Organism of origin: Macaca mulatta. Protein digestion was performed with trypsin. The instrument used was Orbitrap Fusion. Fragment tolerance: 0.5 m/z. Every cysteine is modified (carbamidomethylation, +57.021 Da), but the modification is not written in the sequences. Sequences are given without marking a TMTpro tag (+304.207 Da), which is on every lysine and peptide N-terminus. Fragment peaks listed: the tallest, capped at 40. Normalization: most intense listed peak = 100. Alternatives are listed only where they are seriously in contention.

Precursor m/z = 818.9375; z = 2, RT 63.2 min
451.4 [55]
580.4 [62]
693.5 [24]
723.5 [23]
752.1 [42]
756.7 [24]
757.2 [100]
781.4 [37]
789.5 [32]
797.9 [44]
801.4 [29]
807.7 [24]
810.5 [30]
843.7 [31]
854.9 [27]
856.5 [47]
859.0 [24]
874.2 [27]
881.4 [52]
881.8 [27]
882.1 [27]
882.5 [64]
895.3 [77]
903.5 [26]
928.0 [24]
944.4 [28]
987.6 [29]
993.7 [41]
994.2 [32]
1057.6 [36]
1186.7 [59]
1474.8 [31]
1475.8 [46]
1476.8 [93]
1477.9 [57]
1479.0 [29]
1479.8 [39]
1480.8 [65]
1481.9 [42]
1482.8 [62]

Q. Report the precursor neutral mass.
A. 1635.860 Da, obtained as 2 × (m/z − 1.00728).

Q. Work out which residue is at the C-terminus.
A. Lysine, written K.

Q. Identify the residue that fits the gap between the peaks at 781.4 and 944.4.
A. Measured gap 163.0 versus residue mass 163.1: a match to tyrosine (Y).

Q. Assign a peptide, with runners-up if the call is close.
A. GCQMYLEK [0.99]

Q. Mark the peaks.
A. y1 = 451.4, y2 = 580.4, y3 = 693.5, b4 = 781.4, y4 = 856.5, b5 = 944.4, y5 = 987.6, b6 = 1057.6, b7 = 1186.7

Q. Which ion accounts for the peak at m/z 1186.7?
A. The ion b7 gives the peak at m/z 1186.7; it corresponds to the first 7 residues (GCQMYLE), charge 1+.